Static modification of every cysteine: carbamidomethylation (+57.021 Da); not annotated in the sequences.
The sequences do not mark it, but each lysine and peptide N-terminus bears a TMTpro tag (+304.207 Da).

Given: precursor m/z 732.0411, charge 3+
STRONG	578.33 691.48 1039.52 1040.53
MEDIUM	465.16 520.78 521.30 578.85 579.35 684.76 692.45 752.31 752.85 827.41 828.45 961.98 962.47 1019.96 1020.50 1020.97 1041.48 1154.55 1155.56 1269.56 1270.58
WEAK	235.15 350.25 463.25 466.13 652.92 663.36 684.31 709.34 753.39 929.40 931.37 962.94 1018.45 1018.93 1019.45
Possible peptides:
1. TTALPHDDPDASLAFYR (confidence 0.90)
Chemical formula: C92[13C]7H149N23[15N]2O31 | Error: -0.6 ppm | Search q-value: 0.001 | Protein match: Putative lyase (KY5_7978, A0A291QN96) | Position in protein: 7-23 | Organism: Streptomyces formicae | Neutral mass: 2193.101 Da | Peptide ends: one end was not made by the enzyme
Ion assignments:
* 691.48 = b4
* 578.33 = b3 or b8²⁺
* 1039.52 = y9
* 692.45 = b4 M+1
* 1155.56 = b8
* 1269.56 = y11
* 827.41 = y7
* 1154.55 = y10
* 752.31 = y13²⁺
* 684.76 = b10²⁺
* 828.45 = y7 M+1
* 929.40 = b15²⁺
* 663.36 = a4

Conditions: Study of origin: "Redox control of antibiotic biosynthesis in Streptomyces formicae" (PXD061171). Taxonomy: Streptomyces formicae. Proteins were proteolysed with trypsin. The instrument in this experiment was Orbitrap Eclipse; ions were fragmented by CID. Fragments were measured at unit resolution, so match them within 0.5 m/z.